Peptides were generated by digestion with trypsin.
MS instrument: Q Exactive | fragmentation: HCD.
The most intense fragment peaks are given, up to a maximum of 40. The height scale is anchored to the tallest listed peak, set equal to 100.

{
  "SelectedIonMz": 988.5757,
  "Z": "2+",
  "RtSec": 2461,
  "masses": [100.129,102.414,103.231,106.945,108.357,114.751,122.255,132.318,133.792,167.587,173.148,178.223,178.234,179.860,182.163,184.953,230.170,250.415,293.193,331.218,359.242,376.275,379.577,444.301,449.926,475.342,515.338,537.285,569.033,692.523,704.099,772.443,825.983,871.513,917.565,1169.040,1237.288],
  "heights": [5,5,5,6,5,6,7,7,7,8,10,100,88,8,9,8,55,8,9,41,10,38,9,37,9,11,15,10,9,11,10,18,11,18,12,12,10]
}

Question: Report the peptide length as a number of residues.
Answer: It has 15 residues.

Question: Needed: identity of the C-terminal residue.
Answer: The residue is lysine (K).

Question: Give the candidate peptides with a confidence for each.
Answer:
#1 (+229.16)-TLAQEVSTGGVTQVK(+229.16): confident, 99%

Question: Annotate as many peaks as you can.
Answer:
376.275  y1
475.342  y2
917.565  y7
331.218  b1
444.301  b2
515.338  b3
772.443  b5
871.513  b6
359.242  y1-NH3
230.170  cleaved tag

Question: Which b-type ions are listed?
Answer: b1, b2, b3, b5 and b6.

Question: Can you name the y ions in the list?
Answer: y1, y2 and y7.

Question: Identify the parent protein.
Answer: Ubiquilin-like protein (Ubqln5, A6I7D9), residues 280 to 294.